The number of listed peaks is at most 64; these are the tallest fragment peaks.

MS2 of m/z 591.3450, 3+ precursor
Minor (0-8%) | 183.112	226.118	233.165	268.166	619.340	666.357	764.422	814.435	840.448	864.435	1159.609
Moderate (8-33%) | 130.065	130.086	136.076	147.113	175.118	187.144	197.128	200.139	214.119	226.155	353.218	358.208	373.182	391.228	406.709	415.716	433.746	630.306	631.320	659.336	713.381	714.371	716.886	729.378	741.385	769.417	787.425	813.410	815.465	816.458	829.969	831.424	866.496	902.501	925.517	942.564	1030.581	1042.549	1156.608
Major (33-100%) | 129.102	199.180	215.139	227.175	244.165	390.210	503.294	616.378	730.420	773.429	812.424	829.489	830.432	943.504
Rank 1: LLLTATEKSPVDLFPK, very high, 99%
Precursor error: +0.0 ppm
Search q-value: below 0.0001
Matched peaks: 147.11 y1, 244.17 y2, 391.23 y3, 619.34 y5, 815.47 y7, 902.50 y8, 1030.58 y9, 666.36 y12(2+), 716.89 y13(2+), 773.43 y14(2+), 829.97 y15(2+), 227.18 b2, 129.10 y1-18, 130.09 y1-17, 226.16 y2-18, 764.42 y14-18(2+), 199.18 a2
Further peaks fit a co-eluting peptide: TKGVDEVTIVNILTNR, charge 3, m/z 591.33; its peaks: 175.12 y1, 390.21 y3, 503.29 y4, 616.38 y5, 630.31 b6, 729.38 b7, 730.42 y6, 829.49 y7, 943.50 b9

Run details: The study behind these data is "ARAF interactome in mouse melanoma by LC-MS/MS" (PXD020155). This one is from Mus musculus. The sample was digested using trypsin. Fragmentation by HCD; spectra measured on Q Exactive HF-X.